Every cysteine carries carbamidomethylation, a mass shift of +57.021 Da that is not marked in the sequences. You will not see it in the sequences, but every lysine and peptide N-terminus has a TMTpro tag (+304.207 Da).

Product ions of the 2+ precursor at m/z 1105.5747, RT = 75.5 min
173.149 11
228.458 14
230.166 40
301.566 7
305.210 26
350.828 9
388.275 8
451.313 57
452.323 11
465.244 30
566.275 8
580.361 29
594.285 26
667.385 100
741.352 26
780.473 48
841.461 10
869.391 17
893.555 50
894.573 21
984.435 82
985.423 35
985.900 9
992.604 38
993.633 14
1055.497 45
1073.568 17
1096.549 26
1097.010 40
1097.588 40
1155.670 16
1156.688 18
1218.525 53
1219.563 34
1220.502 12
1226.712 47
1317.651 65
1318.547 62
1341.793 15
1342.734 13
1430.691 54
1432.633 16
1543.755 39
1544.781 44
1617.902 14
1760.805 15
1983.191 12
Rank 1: CEFQDAYVLLSEK (almost certain)
Chemical formula: C87[13C]14H158N18[15N]4O30S
Monoisotopic mass: 2209.1586 Da
Bonds covered: 11 of 12
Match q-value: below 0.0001
Observed mass: 2209.135 Da
Annotation:
  305.210 cleaved tag
  451.313 y1
  465.244 b1
  580.361 y2
  594.285 b2
  667.385 y3
  741.352 b3
  780.473 y4
  893.555 y5
  984.435 b5
  1055.497 b6
  1155.670 y7
  1218.525 b7
  1226.712 y8
  1430.691 b9
  1543.755 b10

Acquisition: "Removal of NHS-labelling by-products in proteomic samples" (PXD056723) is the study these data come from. Species listed for the study: Homo sapiens and Bos taurus. Recorded for this sample: strain: Expi293; material: cell line tryptic peptides; treatment: Tris quench. Digestion: trypsin. The peptide ions were fragmented by HCD; the mass spectrometer was Orbitrap Ascend.